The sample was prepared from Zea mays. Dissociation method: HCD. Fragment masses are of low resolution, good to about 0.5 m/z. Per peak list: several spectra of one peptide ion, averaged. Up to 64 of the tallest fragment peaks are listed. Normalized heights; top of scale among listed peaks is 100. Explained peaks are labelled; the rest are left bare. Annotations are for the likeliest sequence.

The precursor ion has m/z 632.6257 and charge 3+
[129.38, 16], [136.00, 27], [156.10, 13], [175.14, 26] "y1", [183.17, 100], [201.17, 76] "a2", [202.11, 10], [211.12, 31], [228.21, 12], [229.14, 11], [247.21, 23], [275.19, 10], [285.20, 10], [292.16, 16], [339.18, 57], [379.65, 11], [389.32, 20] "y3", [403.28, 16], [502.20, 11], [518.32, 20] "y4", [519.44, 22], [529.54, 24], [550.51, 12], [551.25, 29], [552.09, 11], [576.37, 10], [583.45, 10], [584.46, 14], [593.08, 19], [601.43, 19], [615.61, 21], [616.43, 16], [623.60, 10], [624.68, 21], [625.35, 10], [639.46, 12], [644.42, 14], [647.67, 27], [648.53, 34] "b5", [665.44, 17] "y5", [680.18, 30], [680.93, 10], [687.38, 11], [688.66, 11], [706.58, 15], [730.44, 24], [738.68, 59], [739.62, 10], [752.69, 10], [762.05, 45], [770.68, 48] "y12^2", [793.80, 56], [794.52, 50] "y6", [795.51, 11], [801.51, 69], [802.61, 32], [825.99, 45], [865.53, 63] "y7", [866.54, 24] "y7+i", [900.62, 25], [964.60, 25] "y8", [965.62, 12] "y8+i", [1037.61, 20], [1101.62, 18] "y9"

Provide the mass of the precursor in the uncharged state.
It comes to 1894.855 Da, via (m/z − 1.00728) × 3.

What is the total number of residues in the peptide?
15 amino acid residues.

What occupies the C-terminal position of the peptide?
The residue is arginine (R).

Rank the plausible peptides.
EVQYQM[+15.9949]HVAEM[+15.9949]ETLR
Probability: 99%
Could also be: -

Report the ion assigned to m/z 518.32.
The signal at m/z 518.32 is annotated y4: the last 4 residues (ETLR), charge 1+.